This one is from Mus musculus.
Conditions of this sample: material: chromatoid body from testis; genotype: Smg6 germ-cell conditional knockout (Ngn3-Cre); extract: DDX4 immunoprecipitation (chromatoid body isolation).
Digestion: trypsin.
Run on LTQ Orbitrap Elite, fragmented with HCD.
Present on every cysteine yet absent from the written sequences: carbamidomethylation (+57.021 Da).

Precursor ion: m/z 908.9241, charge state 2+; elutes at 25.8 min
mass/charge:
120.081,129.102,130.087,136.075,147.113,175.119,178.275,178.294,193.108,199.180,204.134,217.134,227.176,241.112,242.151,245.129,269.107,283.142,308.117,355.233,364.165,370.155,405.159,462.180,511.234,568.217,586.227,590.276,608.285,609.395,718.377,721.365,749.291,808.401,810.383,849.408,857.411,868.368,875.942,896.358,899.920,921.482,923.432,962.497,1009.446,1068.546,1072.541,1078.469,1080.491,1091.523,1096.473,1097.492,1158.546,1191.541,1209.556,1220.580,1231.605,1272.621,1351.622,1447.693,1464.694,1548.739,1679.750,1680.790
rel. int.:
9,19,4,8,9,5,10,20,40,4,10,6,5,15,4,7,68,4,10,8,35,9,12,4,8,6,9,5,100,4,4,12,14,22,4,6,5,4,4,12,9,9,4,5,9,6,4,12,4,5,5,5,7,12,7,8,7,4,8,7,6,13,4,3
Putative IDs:
#1 HMTSEYFISLPFCGK	0.99
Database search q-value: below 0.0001
Protein: Tudor domain-containing protein 7 (Tdrd7, Q8K1H1)
Protein's organism: Mus musculus
Measured neutral mass: 1815.834 Da
Order taken from the database: H1-M2, S4-E5
What each peak is:
* 608.285 = y5
* 269.107 = b2
* 364.165 = y3
* 808.401 = y7
* 129.102 = y1-H2O
* 241.112 = a2
* 749.291 = b6
* 1548.739 = y13
* 1191.541 = b10-H2O
* 896.358 = b7
* 1078.469 = b9-H2O
* 405.159 = int. PFC
* 721.365 = y6
* 204.134 = y2
* 899.920 = prec-H2O++
* 586.227 = b5
* 370.155 = b3
* 1009.446 = b8
* 147.113 = y1
* 921.482 = y8
* 120.081 = imm. F
* 136.075 = imm. Y
* 511.234 = y4
* 1231.605 = y10
* 245.129 = int. PF
* 1447.693 = y12
* 1209.556 = b10
* 568.217 = b5-H2O
* 1068.546 = y9
* 217.134 = int. PF-CO
* 1096.473 = b9
* 130.087 = y1-NH3
* 868.368 = a7
* 462.180 = int. PFCG